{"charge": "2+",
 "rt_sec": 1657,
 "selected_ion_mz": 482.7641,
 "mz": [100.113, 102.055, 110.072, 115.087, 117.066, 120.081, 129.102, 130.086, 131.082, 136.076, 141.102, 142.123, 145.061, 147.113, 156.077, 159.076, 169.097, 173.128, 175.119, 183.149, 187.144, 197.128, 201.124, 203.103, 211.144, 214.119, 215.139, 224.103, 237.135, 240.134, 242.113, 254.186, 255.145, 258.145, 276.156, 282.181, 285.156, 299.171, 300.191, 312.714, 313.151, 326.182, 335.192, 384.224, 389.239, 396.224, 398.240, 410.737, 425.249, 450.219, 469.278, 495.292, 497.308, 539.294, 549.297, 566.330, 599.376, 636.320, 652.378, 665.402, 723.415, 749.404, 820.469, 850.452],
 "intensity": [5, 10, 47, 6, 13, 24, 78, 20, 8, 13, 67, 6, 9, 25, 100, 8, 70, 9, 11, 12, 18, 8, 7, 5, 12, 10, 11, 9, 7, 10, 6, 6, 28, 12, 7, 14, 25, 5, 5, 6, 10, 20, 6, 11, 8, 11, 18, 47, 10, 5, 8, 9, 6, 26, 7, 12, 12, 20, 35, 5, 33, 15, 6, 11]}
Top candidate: GSPAINVAVH (99%)
Precursor mass error: -0.1 ppm
Intensity explained: 47%
Cleavages seen: 8 of 9
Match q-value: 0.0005
Protein's organism: Homo sapiens
Observed mass: 963.514 Da
Termini: one end was not made by the enzyme
Fragment ions: 110.072 (imm. H); 117.066 (a2); 145.061 (b2); 156.077 (y1); 214.119 (a3); 224.103 (b3-18); 237.135 (y2-18); 242.113 (b3); 255.145 (y2); 282.181 (internal-PAI); 285.156 (a4); 299.171 (internal-AIN); 313.151 (b4); 326.182 (y3); 384.224 (internal-NVAV); 396.224 (internal-PAIN); 398.240 (internal-AINV); 410.737 (y8^2); 425.249 (y4); 495.292 (internal-PAINV); 539.294 (y5); 566.330 (internal-PAINVA); 652.378 (y6); 723.415 (y7); 820.469 (y8)

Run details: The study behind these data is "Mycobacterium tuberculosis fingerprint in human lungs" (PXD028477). The study's record names Homo sapiens and Mycobacterium tuberculosis H37Rv. Conditions of this sample: material: exhaled breath condensate; extract: total protein, trypsin digest. Peptides were produced with trypsin as the protease. Run on Q Exactive HF-X.